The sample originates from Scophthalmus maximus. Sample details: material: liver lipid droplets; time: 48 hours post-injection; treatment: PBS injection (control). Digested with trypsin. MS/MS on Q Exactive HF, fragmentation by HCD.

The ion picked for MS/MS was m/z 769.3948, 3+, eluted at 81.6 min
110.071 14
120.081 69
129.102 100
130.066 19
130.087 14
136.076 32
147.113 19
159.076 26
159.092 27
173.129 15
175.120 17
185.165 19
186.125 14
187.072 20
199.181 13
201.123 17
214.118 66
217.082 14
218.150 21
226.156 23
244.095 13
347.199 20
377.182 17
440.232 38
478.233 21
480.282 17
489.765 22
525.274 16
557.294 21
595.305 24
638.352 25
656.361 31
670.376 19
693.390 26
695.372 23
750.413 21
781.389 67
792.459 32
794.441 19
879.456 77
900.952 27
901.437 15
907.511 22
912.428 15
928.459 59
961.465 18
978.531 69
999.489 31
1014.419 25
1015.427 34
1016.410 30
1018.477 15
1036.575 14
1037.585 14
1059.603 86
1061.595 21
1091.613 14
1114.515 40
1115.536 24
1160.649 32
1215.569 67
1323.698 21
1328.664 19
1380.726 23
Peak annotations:
120.081 → immonium F
129.102 → y1-H2O+
130.087 → y1-NH3+
136.076 → immonium Y
147.113 → y1+
159.076 → a2+
159.092 → immonium W
187.072 → b2+
201.123 → y2-NH3+
217.082 → int TD
218.150 → y2+
226.156 → int PK
440.232 → b8++
480.282 → y4+
489.765 → b9++
595.305 → y5+
693.390 → int PKPQIE
750.413 → b7+
781.389 → y6+
879.456 → b8+
928.459 → y7+
978.531 → b9+
999.489 → y8+
1091.613 → b10+
1114.515 → y9+
1215.569 → y10+
1328.664 → y11+
Top hit: DAPKPQIEVLTDAFWDYVAK, 99%
Formula: C108H160N24O32 | Theoretical neutral mass: 2305.1630 Da | Precursor mass error: -0.2 ppm | Explained intensity: 53% | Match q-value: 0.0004 | Observed mass: 2305.163 Da